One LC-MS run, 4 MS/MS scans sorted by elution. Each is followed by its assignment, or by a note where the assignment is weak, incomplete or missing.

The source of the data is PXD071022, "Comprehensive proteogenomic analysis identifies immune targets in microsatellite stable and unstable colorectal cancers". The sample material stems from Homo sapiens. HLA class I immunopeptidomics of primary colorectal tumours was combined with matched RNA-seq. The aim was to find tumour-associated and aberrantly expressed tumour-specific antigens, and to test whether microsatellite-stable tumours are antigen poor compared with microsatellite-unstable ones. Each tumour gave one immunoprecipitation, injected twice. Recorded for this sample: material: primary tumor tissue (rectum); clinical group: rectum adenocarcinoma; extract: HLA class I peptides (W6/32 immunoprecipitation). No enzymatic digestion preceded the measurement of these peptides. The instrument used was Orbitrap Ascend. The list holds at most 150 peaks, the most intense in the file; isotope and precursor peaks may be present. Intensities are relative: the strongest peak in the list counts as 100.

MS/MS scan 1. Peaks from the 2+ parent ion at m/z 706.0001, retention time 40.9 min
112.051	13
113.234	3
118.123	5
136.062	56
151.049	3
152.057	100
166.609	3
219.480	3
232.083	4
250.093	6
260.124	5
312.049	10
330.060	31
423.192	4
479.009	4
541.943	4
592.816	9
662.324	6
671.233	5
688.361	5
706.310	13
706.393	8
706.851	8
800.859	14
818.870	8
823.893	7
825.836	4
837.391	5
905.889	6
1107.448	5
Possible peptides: unassigned

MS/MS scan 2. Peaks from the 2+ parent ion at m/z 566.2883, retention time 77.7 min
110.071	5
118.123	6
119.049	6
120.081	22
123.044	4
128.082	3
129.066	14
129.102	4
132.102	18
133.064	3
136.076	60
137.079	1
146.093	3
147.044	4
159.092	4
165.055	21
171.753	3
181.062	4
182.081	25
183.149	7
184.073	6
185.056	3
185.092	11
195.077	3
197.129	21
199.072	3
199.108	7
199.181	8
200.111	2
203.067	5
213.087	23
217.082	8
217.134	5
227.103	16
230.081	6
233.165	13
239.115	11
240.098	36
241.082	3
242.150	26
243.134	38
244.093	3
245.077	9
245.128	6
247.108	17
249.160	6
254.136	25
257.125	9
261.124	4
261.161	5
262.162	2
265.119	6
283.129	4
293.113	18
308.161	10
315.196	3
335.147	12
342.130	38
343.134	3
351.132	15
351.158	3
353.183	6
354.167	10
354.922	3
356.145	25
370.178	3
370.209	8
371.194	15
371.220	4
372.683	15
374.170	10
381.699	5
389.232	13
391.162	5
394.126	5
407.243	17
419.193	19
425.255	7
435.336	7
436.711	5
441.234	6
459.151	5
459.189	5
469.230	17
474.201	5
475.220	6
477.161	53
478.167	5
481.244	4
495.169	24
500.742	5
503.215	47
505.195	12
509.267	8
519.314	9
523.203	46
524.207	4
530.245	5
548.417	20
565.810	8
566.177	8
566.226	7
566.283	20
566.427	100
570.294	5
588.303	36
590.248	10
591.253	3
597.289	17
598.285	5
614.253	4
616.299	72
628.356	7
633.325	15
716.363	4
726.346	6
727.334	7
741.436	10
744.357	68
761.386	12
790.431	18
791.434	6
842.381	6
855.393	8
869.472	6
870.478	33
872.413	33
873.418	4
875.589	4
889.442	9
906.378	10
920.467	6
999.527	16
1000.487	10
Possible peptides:
- FPEEIQQQI | 0.90
- PFEEIQQQI | 0.10
The order of two neighbouring residues is in doubt.
Mass error: +1.1 ppm
Protein: AP-3 complex subunit sigma-2 (AP3S2, P59780)
Fragment ions for the first candidate:
616.299: b5
744.357: b6
503.215: b4
243.134: y2-NH3
588.303: a5
872.413: b7
242.150: y2-H2O
356.145: internal PEE
120.081: immonium F
132.102: y1
597.289: internal PEEIQ
469.230: internal PEEI
371.194: y3-NH3
374.170: b3
1000.487: b8
855.393: b7-NH3
370.209: y3-H2O
727.334: b6-NH3
726.346: b6-H2O
245.128: b2
475.220: a4
217.134: a2
598.285: b5-H2O
716.363: a6
873.418: b7 13C

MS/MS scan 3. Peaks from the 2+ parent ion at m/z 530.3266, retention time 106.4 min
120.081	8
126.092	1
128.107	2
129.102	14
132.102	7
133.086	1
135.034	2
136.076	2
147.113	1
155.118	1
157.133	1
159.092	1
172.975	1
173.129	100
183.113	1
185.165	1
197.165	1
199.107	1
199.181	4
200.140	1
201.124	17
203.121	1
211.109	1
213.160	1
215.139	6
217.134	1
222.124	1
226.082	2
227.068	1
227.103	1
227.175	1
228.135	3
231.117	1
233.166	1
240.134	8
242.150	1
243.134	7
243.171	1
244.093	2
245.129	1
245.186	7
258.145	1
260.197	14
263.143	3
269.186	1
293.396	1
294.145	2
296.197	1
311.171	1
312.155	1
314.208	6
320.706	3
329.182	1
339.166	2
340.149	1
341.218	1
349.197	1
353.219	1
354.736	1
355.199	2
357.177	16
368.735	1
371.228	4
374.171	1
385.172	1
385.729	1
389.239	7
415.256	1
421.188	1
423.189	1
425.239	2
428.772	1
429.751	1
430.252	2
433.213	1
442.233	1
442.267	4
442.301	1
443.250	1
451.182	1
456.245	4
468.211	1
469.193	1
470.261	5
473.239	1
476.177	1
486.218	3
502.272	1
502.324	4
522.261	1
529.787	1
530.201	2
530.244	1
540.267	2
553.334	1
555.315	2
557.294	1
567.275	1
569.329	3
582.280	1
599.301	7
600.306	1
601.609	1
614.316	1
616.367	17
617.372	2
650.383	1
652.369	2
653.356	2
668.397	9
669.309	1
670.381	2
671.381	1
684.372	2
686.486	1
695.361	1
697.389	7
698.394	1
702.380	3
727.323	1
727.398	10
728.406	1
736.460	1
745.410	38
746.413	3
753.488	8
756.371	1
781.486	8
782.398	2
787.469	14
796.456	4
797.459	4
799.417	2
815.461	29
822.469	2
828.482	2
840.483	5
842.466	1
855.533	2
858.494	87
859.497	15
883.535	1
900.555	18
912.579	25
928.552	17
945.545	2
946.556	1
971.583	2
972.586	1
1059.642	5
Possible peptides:
- FPEKSLLLL | 0.55
- SLVAAM[+15.9949]LLLL | 0.20
- LEAAALVFLL | 0.15
More than one peptide fits the precursor and some of the fragments.
Fragment ions for the first candidate:
815.461: b7
912.579: y8
900.555: a8
928.552: b8
787.469: a7
120.081: immonium F
132.102: y1
245.186: y2
1059.642: p
702.380: b6
684.372: b6-H2O
217.134: a2
227.175: y2-H2O
686.486: y6
502.272: b4
374.171: b3
245.129: b2

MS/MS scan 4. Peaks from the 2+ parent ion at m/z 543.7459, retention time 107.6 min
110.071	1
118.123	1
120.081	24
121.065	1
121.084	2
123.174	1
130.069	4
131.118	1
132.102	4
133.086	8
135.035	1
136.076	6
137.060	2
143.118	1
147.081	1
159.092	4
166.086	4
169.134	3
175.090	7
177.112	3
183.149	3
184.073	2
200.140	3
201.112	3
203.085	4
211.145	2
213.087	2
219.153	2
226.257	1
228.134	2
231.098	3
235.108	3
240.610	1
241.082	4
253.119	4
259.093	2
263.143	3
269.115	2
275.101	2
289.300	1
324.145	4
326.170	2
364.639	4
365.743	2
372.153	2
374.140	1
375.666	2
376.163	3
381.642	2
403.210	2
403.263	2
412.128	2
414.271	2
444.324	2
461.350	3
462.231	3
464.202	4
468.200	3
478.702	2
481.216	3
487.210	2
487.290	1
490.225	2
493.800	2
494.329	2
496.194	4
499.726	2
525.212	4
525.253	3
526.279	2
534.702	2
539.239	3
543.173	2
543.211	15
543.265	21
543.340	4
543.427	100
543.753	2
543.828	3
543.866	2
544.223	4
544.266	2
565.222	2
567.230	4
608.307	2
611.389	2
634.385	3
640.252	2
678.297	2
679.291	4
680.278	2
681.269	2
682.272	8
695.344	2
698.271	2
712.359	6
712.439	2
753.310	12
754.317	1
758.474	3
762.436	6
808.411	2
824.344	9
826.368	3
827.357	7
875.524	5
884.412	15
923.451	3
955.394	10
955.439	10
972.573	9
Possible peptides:
- MAGDWHWAL | 0.95
Mass error: +1.8 ppm
Protein: Protein spinster homolog 1 (SPNS1, Q9H2V7)
Fragment ions:
884.412: y7
955.439: y8
955.394: b8
175.090: a2
712.359: y5
132.102: y1
203.085: b2
159.092: immonium W
526.279: y4
698.271: b6
110.071: immonium H